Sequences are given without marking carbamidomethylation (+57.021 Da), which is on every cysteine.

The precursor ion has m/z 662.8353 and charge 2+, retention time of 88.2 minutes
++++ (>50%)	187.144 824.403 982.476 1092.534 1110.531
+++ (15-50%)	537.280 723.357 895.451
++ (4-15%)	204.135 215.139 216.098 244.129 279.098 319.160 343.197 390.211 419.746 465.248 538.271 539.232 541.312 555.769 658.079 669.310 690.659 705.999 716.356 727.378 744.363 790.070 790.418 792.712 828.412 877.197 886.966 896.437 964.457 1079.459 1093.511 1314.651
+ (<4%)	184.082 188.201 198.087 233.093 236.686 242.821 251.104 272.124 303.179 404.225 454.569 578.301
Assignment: TIQSATWFSAGR
Assignment confidence: high
Modified residues: none | Elemental formula: C59H89N17O18 | Calculated monoisotopic mass: 1323.6571 Da | Precursor error: -0.8 ppm | Matched intensity: 71% | Backbone bonds with an ion: 8 of 11 | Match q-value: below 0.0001 | Neutral mass: 1323.656 Da
Assigned peaks:
303.18,y3
390.21,y4
537.28,y5
723.36,y6
824.40,y7
895.45,y8
982.48,y9
1110.53,y10
555.77,y10 2+
215.14,b2
343.20,b3
964.46,y9-H2O
1092.53,y10-H2O
187.14,a2
198.09,int(QS-H2O)
216.10,int(QS)

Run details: The sample was prepared from Salmonella enterica subsp. enterica serovar Typhimurium str. 14028S. Recorded for this sample: strain: 14028s (NCTC 12023); genotype: wild type; material: whole cell lysate; treatment: growth temperature 20 °C; medium: LB medium. The digestion used trypsin. The instrument was Q Exactive.